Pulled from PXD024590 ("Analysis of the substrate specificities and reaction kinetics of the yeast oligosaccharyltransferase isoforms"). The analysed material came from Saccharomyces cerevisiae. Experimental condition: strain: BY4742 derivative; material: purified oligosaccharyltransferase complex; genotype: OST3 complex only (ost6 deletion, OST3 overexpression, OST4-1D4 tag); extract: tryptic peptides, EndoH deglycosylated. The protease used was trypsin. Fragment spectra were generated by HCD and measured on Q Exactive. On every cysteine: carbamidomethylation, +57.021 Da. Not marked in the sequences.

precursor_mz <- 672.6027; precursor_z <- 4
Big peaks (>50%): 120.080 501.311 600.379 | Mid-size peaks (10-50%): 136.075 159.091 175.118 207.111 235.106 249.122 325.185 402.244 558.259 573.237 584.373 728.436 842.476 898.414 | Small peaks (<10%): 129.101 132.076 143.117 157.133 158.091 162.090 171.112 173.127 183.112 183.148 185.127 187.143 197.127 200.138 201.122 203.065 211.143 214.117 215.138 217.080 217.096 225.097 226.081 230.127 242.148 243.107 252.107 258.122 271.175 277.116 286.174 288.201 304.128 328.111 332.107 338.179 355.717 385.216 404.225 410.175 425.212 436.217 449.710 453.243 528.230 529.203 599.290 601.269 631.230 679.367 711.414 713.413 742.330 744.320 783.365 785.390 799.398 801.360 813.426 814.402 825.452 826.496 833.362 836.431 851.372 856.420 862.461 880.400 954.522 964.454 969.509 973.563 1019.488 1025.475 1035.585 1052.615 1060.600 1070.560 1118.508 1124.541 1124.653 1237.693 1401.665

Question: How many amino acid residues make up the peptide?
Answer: Residues: 24.

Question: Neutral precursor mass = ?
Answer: Take the m/z, subtract 1.00728, multiply what remains by 4, and you get 2686.382 Da.

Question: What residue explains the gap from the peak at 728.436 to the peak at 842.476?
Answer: Observed 114.040, residue mass 114.043, matched to asparagine (N).

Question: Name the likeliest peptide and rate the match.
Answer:
#1 FSSN(+0.98)ETLAIVYSHNAPLNQVVNLR	good, 90%

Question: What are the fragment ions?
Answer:
120.080 F immonium
136.075 Y immonium
157.133 LA-28 internal
158.091 y1-17
175.118 y1
183.148 PL-28 internal
185.127 LA internal
187.143 TL-28 internal
197.127 TL-18 internal
203.065 SN(+0.98) internal
207.111 a2
211.143 PL internal
214.117 VN internal
215.138 TL internal
217.096 b2-18
225.097 SH internal
235.106 b2
243.107 NQ internal
252.107 HN internal
271.175 y2-17
286.174 TLA internal
288.201 y2
304.128 b3-18
325.185 PLN internal
332.107 SN(+0.98)E internal
385.216 y3-17
402.244 y3
410.175 SHNA internal
453.243 PLNQ internal
501.311 y4
600.379 y5
679.367 y12-17^2+
711.414 y6-17
728.436 y6
825.452 y7-17
833.362 b8-18
842.476 y7
851.372 b8
862.461 y15^2+
954.522 y17^2+
964.454 b9
1035.585 y9-17
1052.615 y9
1237.693 y11

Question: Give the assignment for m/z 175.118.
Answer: The identity of the m/z 175.118 peak is y1: the last residue (R), charge 1+.

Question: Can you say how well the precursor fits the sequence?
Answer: m/z (calc) = 672.6001; error = +3.8 ppm.

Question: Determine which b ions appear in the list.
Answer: b2, b8 and b9.

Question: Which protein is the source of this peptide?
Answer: Dolichyl-diphosphooligosaccharide--protein glycosyltransferase subunit 1 (OST1, P41543), residues 214 to 237.